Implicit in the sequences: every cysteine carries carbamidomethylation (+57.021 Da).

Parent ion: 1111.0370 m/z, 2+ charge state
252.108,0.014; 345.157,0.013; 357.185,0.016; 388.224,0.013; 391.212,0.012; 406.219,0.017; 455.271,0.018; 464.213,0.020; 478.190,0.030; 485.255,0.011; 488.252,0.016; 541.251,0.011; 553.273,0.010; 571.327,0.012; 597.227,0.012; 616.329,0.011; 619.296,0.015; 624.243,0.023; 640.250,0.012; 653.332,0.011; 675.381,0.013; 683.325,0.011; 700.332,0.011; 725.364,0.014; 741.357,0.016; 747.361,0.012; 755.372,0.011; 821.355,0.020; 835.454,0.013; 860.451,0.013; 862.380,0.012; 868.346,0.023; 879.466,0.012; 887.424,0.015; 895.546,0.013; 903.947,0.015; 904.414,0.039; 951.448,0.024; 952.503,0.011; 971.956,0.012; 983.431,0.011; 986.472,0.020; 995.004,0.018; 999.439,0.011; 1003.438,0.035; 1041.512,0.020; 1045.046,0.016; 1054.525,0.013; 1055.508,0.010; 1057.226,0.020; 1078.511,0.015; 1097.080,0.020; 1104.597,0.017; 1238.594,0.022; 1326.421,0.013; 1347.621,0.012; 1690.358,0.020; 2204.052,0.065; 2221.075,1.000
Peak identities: y5 = 619.296, b2 +NH = 252.108, b8 = 904.414, b17^2+ = 887.424, prec = 2221.075
Potential peptides:
1. NHPEPTLDQLTDALGGNLCR 90%
Monoisotopic mass: 2220.0593 Da
Precursor mass error: +0.1 ppm
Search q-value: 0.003
Protein match: Aldehyde oxidase (AOX1, Q06278)
Precursor neutral mass: 2220.059 Da

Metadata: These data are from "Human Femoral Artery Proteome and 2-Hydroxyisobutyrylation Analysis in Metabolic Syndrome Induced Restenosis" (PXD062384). The sample originates from Homo sapiens. Digest: trypsin. MS instrument: timsTOF Pro. Peaks come from MaxQuant's processed lists, in which most multiply charged fragments are given as 1+.